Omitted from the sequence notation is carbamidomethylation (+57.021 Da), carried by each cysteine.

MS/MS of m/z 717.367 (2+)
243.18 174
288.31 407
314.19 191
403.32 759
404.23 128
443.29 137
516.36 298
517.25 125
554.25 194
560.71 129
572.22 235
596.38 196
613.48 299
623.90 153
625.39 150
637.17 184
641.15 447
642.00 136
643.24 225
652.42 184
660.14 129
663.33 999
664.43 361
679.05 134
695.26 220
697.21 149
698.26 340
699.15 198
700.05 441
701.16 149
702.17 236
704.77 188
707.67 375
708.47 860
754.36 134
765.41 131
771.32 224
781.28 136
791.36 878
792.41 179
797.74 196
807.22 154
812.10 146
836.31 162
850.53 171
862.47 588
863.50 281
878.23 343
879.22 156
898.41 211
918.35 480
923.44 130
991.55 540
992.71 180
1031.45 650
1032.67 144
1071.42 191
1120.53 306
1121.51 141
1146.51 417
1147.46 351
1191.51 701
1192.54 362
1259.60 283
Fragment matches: 288.31 y2 | 403.32 y3 | 516.36 y4 | 663.33 y5 | 791.36 y6 | 862.47 y7 | 991.55 y8 | 1120.53 y9 | 560.71 y9^2 | 1191.51 y10 | 596.38 y10^2 | 243.18 b2 | 314.19 b3 | 443.29 b4 | 572.22 b5 | 643.24 b6 | 771.32 b7 | 918.35 b8 | 1031.45 b9 | 1146.51 b10 | 1259.60 b11 | 554.25 b5-H2O | 754.36 b7-NH3 | 708.47 parent-H2O^2 | 404.23 y3+i | 517.25 y4+i | 664.43 y5+i | 792.41 y6+i | 863.50 y7+i | 992.71 y8+i | 1121.51 y9+i | 1147.46 b10+i | 1192.54 y10+i
Match: LEAEEAQFLDIR
Probability correct: 99%
Lower-ranked matches: -
Theoretical neutral mass: 1432.7198 Da; Share of listed intensity explained: 65%; Backbone bonds with an ion: 10 of 11; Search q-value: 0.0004; Protein's organism: Ceratopteris richardii

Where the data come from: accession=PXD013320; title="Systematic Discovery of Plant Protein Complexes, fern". The sample is from Ceratopteris richardii. Conditions of this sample: run type: fraction series; material: frond extract; extract: native extract, size exclusion chromatography. The protease here was trypsin. Mass spectrometer: Orbitrap Fusion. Fragments were measured at unit resolution, so match them within 0.5 m/z.